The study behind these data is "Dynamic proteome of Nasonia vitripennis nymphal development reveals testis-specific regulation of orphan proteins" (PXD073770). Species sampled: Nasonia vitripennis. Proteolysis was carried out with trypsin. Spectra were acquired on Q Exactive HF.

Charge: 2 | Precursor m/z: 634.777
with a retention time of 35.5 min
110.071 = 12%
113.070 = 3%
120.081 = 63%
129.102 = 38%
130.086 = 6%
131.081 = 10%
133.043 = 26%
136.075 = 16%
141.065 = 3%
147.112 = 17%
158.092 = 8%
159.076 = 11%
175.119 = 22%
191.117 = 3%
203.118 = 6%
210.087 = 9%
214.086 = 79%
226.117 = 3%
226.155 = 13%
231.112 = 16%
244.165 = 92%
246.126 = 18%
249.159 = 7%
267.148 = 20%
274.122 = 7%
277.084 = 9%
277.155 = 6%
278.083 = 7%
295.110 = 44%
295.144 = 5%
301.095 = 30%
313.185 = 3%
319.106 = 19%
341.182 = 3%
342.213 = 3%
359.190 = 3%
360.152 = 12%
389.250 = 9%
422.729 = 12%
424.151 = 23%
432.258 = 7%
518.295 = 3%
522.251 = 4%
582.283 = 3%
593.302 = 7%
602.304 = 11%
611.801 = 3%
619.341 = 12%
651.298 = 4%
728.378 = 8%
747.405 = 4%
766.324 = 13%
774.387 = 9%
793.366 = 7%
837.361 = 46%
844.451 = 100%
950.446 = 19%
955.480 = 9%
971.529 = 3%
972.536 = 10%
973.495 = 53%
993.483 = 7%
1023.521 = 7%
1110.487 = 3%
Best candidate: GTC[Carbamidomethyl]IADEYDPK
Assignment confidence: confident, 99%
Mods: carbamidomethylation on C3
Chemical formula: C53H81N13O21S
Intensity explained: 36%
Bond coverage: 9 of 10
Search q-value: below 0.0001
Protein: NEDD8-activating enzyme E1 regulatory subunit (100123828, A0A7M7IU89)
Species: Nasonia vitripennis
Assignments: 147.11: y1+ | 244.17: y2+ | 359.19: y3+ | 522.25: y4+ | 651.30: y5+ | 766.32: y6+ | 837.36: y7+ | 950.45: y8+ | 159.08: b2+ | 319.11: b3+ | 129.10: y1-H2O+ | 130.09: y1-NH3+ | 226.16: y2-H2O+ | 341.18: y3-H2O+ | 141.07: b2-H2O+ | 301.10: b3-H2O+ | 131.08: a2+ | 133.04: imm(C(cam)) | 136.08: imm(Y)
Another precursor seems to contribute: FM[Oxidation]EPQTETIR, 2+, precursor 634.30. Ions: 175.12: y1+ | 295.11: b2+ | 389.25: y3+ | 424.15: b3+ | 518.30: y4+ | 619.34: y5+ | 844.45: y7+ | 973.50: y8+